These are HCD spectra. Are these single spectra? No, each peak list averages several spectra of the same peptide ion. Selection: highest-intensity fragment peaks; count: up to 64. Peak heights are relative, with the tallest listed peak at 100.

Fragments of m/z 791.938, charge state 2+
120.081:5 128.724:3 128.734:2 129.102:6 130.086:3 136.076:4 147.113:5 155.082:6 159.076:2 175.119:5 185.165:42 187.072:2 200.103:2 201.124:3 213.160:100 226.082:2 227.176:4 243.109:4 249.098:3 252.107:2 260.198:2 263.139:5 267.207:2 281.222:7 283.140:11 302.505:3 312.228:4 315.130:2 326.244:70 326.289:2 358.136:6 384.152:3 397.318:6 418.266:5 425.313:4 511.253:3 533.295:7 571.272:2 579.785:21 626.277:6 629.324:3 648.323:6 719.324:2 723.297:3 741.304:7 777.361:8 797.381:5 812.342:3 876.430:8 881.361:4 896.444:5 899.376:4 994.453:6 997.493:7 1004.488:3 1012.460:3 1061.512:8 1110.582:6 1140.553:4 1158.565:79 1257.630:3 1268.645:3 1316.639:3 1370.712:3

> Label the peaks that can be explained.
y1 +K = 147.113; y2 +I = 260.198; y4 +AS = 418.266; y5 +D = 533.295; y6 +D = 648.323; y7 +E = 777.361; y8 +V = 876.430; y9 +Q = 1004.488; y10 +G = 1061.512; y11 +P = 1158.565; y11++ = 579.785; y12 +V = 1257.630; y12++ = 629.324; y13 +L = 1370.712; b2 +VI = 213.160; b3 +L = 326.244; b4 +V = 425.313; y1-H2O = 129.102; y1-NH3 = 130.086; y11-H2O = 1140.553; y11-NH3++ = 571.272; a2 = 185.165; a4 = 397.318; int PG = 155.082; int AS = 159.076; int DA = 187.072; int SI = 201.124; int IL = 227.176; int PGQ = 283.140; int PGQVE = 511.253; int PGQVED = 626.277

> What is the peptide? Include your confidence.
{"VILVPGQVEDDASIK": 0.99}

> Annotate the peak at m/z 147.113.
Identity of m/z 147.113: y1 - the last residue (K), charge 1+.

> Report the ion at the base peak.
The signal at m/z 213.160 is annotated b2: the first 2 residues (VI), charge 1+.

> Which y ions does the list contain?
y1, y2, y4, y5, y6, y7, y8, y9, y10, y11, y12 and y13.